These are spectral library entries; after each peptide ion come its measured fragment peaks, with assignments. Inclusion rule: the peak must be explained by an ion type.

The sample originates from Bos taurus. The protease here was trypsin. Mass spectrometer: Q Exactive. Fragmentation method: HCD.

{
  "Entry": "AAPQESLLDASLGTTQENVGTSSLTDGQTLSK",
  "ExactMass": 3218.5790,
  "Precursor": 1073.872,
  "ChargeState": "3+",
  "peaks": [[226.119, 0.22, "PQ internal"], [234.146, 0.24, "y2"], [347.232, 0.16, "y3"], [355.163, 0.33, "PQE internal"], [448.278, 0.22, "y4"], [633.351, 0.31, "y6"], [669.353, 0.16, "a7"], [679.340, 0.11, "b7-H2O"], [697.352, 0.29, "b7"], [748.380, 0.20, "y7"], [810.439, 0.25, "b8"], [849.427, 0.31, "y8"], [925.461, 0.13, "b9"], [962.509, 0.16, "y9"], [996.502, 0.25, "b10"], [1049.538, 0.25, "y10"], [1136.581, 0.29, "y11"], [1237.635, 0.21, "y12"], [1277.628, 0.13, "y13-NH3"], [1294.647, 1.00, "y13"], [1507.782, 0.16, "y15"]]
}
Certainty: firm

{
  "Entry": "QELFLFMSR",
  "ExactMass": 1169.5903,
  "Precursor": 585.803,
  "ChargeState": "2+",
  "peaks": [[175.119, 0.10, "y1"], [230.114, 0.15, "a2"], [233.165, 0.15, "LF-CO internal"], [240.098, 0.34, "b2-H2O"], [241.079, 0.10, "b2-NH3"], [245.124, 0.05, "y2-NH3"], [258.108, 0.26, "b2"], [261.160, 0.10, "LF internal"], [262.150, 0.13, "y2"], [353.182, 0.18, "b3-H2O"], [354.165, 0.34, "b3-NH3"], [371.193, 0.15, "b3"], [376.166, 0.04, "y3-NH3"], [393.191, 0.28, "y3"], [500.251, 0.09, "b4-H2O"], [501.235, 0.20, "b4-NH3"], [523.235, 0.05, "y4-NH3"], [540.260, 0.93, "y4"], [576.797, 1.00, "p-H2O++"], [613.333, 0.05, "b5-H2O"], [614.321, 0.04, "b5-NH3"], [653.344, 0.94, "y5"], [800.413, 0.76, "y6"], [913.497, 0.81, "y7"], [1042.543, 0.12, "y8"]]
}
Certainty: firm